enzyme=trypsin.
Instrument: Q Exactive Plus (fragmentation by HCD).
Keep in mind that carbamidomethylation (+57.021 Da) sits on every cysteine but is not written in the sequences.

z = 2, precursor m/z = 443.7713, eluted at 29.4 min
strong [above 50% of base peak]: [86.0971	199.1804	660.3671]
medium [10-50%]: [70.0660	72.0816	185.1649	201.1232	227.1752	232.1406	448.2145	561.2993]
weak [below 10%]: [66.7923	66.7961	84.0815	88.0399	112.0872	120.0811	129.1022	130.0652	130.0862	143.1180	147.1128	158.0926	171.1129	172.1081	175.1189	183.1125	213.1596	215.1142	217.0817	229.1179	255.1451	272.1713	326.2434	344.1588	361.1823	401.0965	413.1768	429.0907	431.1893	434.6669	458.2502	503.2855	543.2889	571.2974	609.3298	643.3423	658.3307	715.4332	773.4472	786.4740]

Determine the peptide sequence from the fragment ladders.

Taking the precursor at m/z 443.7713 with its charge of 2+, we get a neutral mass of 885.528 Da.

y series, read from the C-terminus, beginning at water plus a proton (19.018):
y1 175.1189: +156.1011 = R
y2 232.1406: +57.0217 = G
y3 361.1823: +129.0417 = E
y4 448.2145: +87.0322 = S
y5 561.2993: +113.0848 = L/I
y6 660.3671: +99.0678 = V
y7 773.4472: +113.0801 = L/I
What remains between the final y ion and the whole peptide (MH+)? 113.09 = L/I

b series (read from the N-terminus; start 1.007, a proton):
b2 227.1752: +226.1679 = possibly L/I + L/I
b3 326.2434: +99.0682 = V

LIVLSEGR matches; calculated mass 885.528 Da. Note that the steps do not separate L from I.

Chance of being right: 99%
Labelled peaks: {"72.0816": "V immonium", "86.0971": "L/I immonium", "112.0872": "R-NH3 immonium", "158.0926": "y(1)-NH3", "175.1189": "y(1)", "183.1125": "internal LS-H2O", "185.1649": "internal IV-CO", "199.1804": "a(2)", "201.1232": "internal LS", "213.1596": "internal IV", "215.1142": "y(2)-NH3", "217.0817": "internal SE", "227.1752": "b(2)", "232.1406": "y(2)", "326.2434": "b(3)", "344.1588": "y(3)-NH3", "361.1823": "y(3)", "431.1893": "y(4)-NH3", "448.2145": "y(4)", "543.2889": "y(5)-H2O", "561.2993": "y(5)", "643.3423": "y(6)-NH3", "660.3671": "y(6)", "773.4472": "y(7)"}